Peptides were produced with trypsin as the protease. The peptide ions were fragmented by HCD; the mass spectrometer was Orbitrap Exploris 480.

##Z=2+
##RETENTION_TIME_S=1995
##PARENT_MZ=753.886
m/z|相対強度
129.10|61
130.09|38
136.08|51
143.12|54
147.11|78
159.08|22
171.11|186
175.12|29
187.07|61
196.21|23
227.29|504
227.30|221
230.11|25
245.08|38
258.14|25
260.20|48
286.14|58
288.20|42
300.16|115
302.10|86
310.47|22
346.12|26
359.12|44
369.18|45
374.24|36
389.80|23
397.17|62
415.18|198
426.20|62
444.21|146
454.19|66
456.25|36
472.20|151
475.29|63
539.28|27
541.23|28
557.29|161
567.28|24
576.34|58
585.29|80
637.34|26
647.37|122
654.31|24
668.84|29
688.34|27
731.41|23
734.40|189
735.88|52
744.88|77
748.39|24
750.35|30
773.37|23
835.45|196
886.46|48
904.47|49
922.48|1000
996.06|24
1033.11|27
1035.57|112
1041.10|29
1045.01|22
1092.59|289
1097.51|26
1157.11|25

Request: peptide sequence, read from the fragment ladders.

Converting the precursor at m/z 753.886 (2+) to neutral mass gives 1505.757 Da.

With water plus a proton (19.018) as the starting point, the y ladder from the C-terminus reads:
y1 147.11: +128.09 = K
y2 260.20: +113.09 = L/I
y3 374.24: +114.04 = N
y4 475.29: +101.05 = T
y5 576.34: +101.05 = T
y6 647.37: +71.03 = A
y7 734.40: +87.03 = S
y8 835.45: +101.05 = T
y9 922.48: +87.03 = S
y10 1035.57: +113.09 = L/I
y11 1092.59: +57.02 = G
Whole peptide (MH+) minus the last y ion: 414.17 = a gap that this step does not resolve

The b ions, taken from the N-terminus, build up from a proton (1.007):
b2 171.11: +170.10 = perhaps A + V, or G + L/I (order unknown)
b3 300.16: +129.05 = maybe E
b4 415.18: +115.02 = D
b5 472.20: +57.02 = G
b6 585.29: +113.09 = L/I
b8 773.37: +188.08 = perhaps G + M, or S + T (order unknown)

Putting the steps together: <170.10><129.05>DGLSTSATTNLK. This is not a full sequence. Any L could be I.

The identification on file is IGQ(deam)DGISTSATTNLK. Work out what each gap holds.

Gap 170.10 -> IG (170.106)
Gap 129.05 -> Q(deam) (129.043)
Total: 1505.757 Da calculated, 1505.757 Da from the precursor.

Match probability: 99%
Fragment ions: 147.11: y1; 260.20: y2; 374.24: y3; 475.29: y4; 576.34: y5; 647.37: y6; 734.40: y7; 835.45: y8; 922.48: y9; 1035.57: y10; 1092.59: y11; 668.84: y13^2; 171.11: b2; 300.16: b3; 415.18: b4; 472.20: b5; 585.29: b6; 773.37: b8; 129.10: y1-H2O; 130.09: y1-NH3; 904.47: y9-H2O; 688.34: y14-H2O^2; 397.17: b4-H2O; 454.19: b5-H2O; 567.28: b6-H2O; 654.31: b7-H2O; 143.12: a2; 444.21: a5; 557.29: a6; 744.88: parent-H2O^2; 159.08: int(SA); 187.07: int(GQ(deam)); 245.08: int(Q(deam)D); 258.14: int(GIS); 286.14: int(DGI); 302.10: int(GQ(deam)D); 359.12: int(GQ(deam)DG)